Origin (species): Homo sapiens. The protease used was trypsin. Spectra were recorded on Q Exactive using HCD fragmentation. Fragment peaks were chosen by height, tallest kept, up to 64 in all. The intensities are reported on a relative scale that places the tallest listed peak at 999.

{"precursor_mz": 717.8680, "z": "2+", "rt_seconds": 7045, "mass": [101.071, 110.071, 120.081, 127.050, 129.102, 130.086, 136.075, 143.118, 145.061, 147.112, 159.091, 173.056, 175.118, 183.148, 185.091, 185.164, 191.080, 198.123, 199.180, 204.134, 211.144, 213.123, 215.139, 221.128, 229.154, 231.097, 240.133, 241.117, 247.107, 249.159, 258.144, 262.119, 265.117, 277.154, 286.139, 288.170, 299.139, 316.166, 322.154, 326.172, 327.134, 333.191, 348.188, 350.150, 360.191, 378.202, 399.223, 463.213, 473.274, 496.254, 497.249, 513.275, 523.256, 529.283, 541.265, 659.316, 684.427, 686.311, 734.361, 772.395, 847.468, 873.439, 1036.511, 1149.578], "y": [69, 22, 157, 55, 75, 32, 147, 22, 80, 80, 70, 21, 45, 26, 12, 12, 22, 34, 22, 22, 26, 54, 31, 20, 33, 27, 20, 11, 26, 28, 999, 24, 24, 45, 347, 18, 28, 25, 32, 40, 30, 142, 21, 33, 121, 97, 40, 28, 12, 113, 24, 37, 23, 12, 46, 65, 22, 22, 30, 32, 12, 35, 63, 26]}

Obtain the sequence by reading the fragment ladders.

The precursor is at m/z 717.8680, its charge is 2+, and its neutral mass is 1433.721 Da.

y ions, from the C-terminus, starting at water plus a proton (19.018):
y1 147.112: +128.094 = K
y2 333.191: +186.079 = W
y3 496.254: +163.063 = Y
y4 659.316: +163.062 = Y
y5 772.395: +113.079 = L/I
y7 1036.511: +264.116 = tentatively T + Y, order unknown
Mass difference, last y ion to MH+: 398.22 = a gap of unknown composition

In the b series, reading runs from the N-terminus and begins at a proton (1.007):
b1 173.056: +172.049 = D with the terminal +57.02
b2 286.139: +113.083 = L/I
b3 399.223: +113.084 = L/I

What the steps support is (cam)-DLL[264.116 Da]LYYWK; they leave the rest open. L stands for leucine or isoleucine, which have the same mass.

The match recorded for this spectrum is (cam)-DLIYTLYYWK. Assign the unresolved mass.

- YT: calculated 264.111, observed 264.116
Whole peptide: calculated 1433.723 Da, measured 1433.721.

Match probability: 90%
Interpreted peaks:
129.102  y1-H2O
130.086  y1-NH3
136.075  imm Y
145.061  a1
147.112  y1
159.091  imm W
173.056  b1
215.139  TL internal
247.107  YT-H2O internal
249.159  IY-CO internal
258.144  a2
265.117  YT internal
277.154  IY internal
286.139  b2
299.139  YY-CO internal
316.166  y2-NH3
322.154  YW-CO internal
327.134  YY internal
333.191  y2
350.150  YW internal
360.191  IYT-H2O internal
378.202  IYT internal
399.223  b3
496.254  y3
541.265  YTLY internal
659.316  y4
772.395  y5
1036.511  y7